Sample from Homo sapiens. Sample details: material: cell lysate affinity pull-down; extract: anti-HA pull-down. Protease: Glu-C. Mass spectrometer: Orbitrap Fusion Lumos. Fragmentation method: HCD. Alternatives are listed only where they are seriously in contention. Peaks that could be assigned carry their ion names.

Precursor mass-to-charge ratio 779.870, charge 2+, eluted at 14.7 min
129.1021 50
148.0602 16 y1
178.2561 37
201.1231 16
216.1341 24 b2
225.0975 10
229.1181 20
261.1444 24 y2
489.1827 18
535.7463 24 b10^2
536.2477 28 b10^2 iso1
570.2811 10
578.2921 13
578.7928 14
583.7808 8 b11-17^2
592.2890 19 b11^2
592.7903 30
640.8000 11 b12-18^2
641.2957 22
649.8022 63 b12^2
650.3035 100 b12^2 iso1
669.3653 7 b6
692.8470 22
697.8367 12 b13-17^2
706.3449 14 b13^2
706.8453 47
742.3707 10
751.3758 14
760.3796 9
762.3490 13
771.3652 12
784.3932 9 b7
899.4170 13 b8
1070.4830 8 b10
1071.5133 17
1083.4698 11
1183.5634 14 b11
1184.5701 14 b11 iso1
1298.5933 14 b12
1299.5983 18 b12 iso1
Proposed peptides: {"SKTKSHDDGNIDLE": "98%"}
Chemical formula: C63H103N19O27
Theoretical neutral mass: 1557.7271 Da
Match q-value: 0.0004
Protein match: Protein SON (SON, P18583)
Protein positions: 138-151
Precursor neutral mass: 1557.725 Da